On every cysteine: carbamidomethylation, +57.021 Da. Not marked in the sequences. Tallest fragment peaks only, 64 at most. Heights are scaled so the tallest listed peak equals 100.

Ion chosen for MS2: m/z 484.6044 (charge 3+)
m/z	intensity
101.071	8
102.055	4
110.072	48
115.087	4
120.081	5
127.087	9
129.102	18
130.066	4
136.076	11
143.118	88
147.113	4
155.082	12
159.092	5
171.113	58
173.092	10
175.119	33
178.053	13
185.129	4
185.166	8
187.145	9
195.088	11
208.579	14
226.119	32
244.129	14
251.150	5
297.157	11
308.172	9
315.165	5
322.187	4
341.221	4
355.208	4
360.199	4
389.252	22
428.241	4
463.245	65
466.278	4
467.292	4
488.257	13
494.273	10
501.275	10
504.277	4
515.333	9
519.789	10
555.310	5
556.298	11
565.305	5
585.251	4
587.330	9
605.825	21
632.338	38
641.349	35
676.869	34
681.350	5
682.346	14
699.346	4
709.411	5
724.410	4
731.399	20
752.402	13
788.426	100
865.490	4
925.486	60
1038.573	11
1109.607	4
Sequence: VAATALHGVGADTLR, probability 0.99
Calculated monoisotopic mass: 1450.7892 Da
Explained intensity: 71%
Backbone bonds with an ion: 12 of 14
Protein: Phosphomannomutase (RAM_04620, A0A9R0U6B0)
Organism: Amycolatopsis mediterranei
Neutral mass: 1450.791 Da
Order not shown by the fragments: G10-A11, T13-L14
Peak annotations:
ion	m/z
imm(H)	110.072
a2	143.118
internal AT-H2O	155.082
b2	171.113
internal AT	173.092
y1	175.119
internal AL	185.129
internal HG	195.088
y4-NH3 2+	244.129
internal LH	251.150
internal LHG	308.172
internal AATA	315.165
internal ALH	322.187
y3	389.252
y9 2+	463.245
y4	504.277
y10 2+	519.789
y11 2+	555.310
y12 2+	605.825
y6	632.338
y13 2+	641.349
y14 2+	676.869
y7	731.399
y8	788.426
y9	925.486
y10	1038.573
y11	1109.607

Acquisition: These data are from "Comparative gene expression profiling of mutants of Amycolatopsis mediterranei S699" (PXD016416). Sample: Amycolatopsis mediterranei S699. Sample conditions: material: cells. The protein sample was treated with trypsin for digestion. Mass spectrometer: Q Exactive.